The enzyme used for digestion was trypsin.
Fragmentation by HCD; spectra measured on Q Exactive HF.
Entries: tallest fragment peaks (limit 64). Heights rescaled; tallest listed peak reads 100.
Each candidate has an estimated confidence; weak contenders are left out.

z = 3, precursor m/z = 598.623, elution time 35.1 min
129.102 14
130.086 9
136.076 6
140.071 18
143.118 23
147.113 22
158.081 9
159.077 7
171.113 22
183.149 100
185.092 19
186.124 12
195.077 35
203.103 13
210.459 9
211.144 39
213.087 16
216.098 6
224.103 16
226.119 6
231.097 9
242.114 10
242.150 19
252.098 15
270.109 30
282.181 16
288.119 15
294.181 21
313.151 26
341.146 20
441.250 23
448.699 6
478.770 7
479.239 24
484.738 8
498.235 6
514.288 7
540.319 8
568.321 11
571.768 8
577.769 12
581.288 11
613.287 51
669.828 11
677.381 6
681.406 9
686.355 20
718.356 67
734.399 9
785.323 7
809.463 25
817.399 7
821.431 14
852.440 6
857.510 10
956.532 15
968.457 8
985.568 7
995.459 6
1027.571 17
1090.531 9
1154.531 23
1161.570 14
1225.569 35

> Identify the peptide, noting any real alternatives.
1. ETGAPIAGEM(ox)SGHVFFK, confident, 99%

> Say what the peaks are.
y1+ 147.113, y2+ 294.181, y3+ 441.250, y4+ 540.319, y5+ 677.381, y6+ 734.399, y7+ 821.431, y8++ 484.738, y10+ 1154.531, y10++ 577.769, y11+ 1225.569, y11++ 613.287, y12++ 669.828, y13++ 718.356, b2+ 231.097, b3+ 288.119, y1-H2O+ 129.102, y1-NH3+ 130.086, y10-CH4SO+ 1090.531, y11-CH4SO+ 1161.570, y11-CH4SO++ 581.288, y13-CH4SO++ 686.355, b2-H2O+ 213.087, b3-H2O+ 270.109, b4-H2O+ 341.146, a2+ 203.103, int GAP 226.119, int API 282.181
Apparently also in the isolation window: AVAFGALGGLHGK (2+, m/z 599.34): b2+ 171.113, b3+ 242.150, y6+ 568.321, y7+ 681.406, y9+ 809.463, y10+ 956.532, y11+ 1027.571